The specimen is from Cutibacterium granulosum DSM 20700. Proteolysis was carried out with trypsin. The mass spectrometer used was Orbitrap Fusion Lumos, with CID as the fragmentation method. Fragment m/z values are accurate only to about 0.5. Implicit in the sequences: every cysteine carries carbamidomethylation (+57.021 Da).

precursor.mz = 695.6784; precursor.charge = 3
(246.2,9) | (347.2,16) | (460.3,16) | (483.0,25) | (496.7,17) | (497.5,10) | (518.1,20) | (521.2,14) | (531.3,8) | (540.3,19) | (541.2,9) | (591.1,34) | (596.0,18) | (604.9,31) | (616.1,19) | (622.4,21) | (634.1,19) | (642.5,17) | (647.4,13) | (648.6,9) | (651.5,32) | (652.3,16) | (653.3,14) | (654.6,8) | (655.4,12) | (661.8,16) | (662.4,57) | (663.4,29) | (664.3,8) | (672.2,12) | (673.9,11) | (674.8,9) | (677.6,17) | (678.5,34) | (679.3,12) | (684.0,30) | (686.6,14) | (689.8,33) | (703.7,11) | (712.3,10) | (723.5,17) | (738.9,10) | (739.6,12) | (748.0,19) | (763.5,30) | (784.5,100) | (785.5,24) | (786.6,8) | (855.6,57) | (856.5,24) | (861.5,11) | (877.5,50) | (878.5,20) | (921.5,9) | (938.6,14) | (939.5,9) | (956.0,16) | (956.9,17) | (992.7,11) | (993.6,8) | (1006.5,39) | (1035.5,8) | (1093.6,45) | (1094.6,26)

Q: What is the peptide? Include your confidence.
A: SALNRIEAHSENTAMIGDR, 0.99

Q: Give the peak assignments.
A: 347.2 = y3, 460.3 = y4, 662.4 = y6, 763.5 = y7, 877.5 = y8, 1006.5 = y9, 1093.6 = y10, 616.1 = y11++, 651.5 = y12++, 655.4 = b6, 784.5 = b7, 855.6 = b8, 992.7 = b9, 540.3 = b10++, 604.9 = b11++, 748.0 = b14++, 956.0 = b18++, 531.3 = b10-H2O++, 596.0 = b11-H2O++, 738.9 = b14-H2O++, 689.8 = parent-H2O+++, 663.4 = y6 isotope, 785.5 = b7 isotope, 856.5 = b8 isotope, 878.5 = y8 isotope, 993.6 = b9 isotope, 1094.6 = y10 isotope

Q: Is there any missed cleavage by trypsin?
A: The sequence shows 1: after R5.